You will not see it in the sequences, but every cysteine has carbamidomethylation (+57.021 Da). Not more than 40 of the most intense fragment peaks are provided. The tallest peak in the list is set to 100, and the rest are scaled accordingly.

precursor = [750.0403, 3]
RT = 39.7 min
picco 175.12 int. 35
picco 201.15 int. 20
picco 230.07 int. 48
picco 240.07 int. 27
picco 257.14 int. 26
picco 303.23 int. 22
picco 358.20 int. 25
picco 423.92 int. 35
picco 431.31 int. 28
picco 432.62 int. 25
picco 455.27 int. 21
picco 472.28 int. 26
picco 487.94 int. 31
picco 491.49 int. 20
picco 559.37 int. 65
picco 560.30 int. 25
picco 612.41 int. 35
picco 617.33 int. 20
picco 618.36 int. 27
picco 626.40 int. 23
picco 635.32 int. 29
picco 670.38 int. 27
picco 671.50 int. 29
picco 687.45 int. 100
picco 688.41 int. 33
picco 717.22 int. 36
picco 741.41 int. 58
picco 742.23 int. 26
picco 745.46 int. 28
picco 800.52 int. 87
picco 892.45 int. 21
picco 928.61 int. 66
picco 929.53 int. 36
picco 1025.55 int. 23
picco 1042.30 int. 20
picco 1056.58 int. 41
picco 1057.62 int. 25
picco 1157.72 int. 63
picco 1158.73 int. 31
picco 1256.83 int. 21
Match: QQSQYQTQVTQQLQQQQR [firm, 99%]
Theoretical neutral mass: 2247.0992 Da; Intensity explained: 66%; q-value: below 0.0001; Taxon: Toxoplasma gondii; Precursor neutral mass: 2247.099 Da
Marked peaks: y5 = 687.45; y6 = 800.52; y7 = 928.61; y4 = 559.37; y9 = 1157.72; y8 = 1056.58; y7 M+1 = 929.53; y1 = 175.12; y5 M+1 = 688.41; y9 M+1 = 1158.73; b5 = 635.32; y3 = 431.31; b6-H2O = 745.46; b2-NH3 = 240.07; y5-NH3 = 670.38; b5-NH3 = 618.36; b2 = 257.14; b4 = 472.28; y8 M+1 = 1057.62; y4 M+1 = 560.30; y2 = 303.23; y10 = 1256.83; b4-NH3 = 455.27; b5-H2O = 617.33

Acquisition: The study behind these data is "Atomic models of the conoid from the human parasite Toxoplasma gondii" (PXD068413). Organism: Toxoplasma gondii. The sample was digested using trypsin. Data acquired on Orbitrap Eclipse. Expect fragment mass errors of up to 0.5 m/z.